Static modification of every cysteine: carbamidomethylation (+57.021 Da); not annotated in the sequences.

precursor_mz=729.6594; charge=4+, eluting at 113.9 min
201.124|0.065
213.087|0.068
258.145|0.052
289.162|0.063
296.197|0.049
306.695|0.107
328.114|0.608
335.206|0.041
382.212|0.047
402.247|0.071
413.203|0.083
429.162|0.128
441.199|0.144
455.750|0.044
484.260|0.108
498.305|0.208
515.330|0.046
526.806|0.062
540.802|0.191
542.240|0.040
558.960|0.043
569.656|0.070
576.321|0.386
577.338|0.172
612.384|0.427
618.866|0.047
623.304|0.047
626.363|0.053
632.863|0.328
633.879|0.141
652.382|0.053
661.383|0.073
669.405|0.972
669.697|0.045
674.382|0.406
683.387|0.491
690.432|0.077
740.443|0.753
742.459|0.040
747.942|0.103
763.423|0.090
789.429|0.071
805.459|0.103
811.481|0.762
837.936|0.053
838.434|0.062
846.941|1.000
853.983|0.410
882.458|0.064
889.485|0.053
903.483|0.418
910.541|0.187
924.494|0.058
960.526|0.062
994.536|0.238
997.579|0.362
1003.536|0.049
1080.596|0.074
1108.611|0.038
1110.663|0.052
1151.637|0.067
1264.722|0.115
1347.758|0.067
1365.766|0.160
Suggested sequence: RLLDQHFGLALTPDDLLSVAAGPLLNR (confidence 0.99)
Modified residues: none | Molecular formula: C131H215N37O38 | Error: +1.9 ppm | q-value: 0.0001 | Measured neutral mass: 2914.608 Da
Ions assigned: y_2 (289.162), y_3 (402.247), y_4 (515.330), y_5 (612.384), y_5 2+ (306.695), y_6 (669.405), y_6 2+ (335.206), y_7 (740.443), y_8 (811.481), y_9 (910.541), y_10 (997.579), y_11 (1110.663), b_4 (498.305), b_5 (626.363), b_6 (763.423), b_6 2+ (382.212), b_7 2+ (455.750), b_8 2+ (484.260), b_9 (1080.596), b_9 2+ (540.802), b_10 (1151.637), b_10 2+ (576.321), b_11 (1264.722), b_11 2+ (632.863), b_12 (1365.766), b_12 2+ (683.387), b_14 2+ (789.429), b_15 2+ (846.941), b_16 2+ (903.483), b_18 2+ (1003.536), y_6-NH3 (652.382), y_13-NH3 2+ (661.383), b_12-H2O (1347.758), b_12-H2O 2+ (674.382), b_15-H2O 2+ (837.936), b_15-NH3 2+ (838.434), b_18-H2O 2+ (994.536), int. LS (201.124), int. PD (213.087), int. SVA (258.145), int. PDD (328.114), int. TPDD (429.162), int. PDDL (441.199)

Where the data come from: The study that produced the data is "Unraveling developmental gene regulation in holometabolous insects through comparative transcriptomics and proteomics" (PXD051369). The sample was sourced from Bombyx mori. Cryo-milled whole animals lysed in LDS/DTT, short NuPAGE gel run, in-gel trypsin digestion, C18 StageTips; 50 cm C18 nanoLC, Orbitrap Exploris 480, positive mode, top-20 DDA; MaxQuant LFQ. Recorded for this sample: material: whole animal; time: egg, freshly laid (white); stage: egg. Enzyme: trypsin. Spectra were acquired by HCD fragmentation; the instrument was Orbitrap Exploris 480.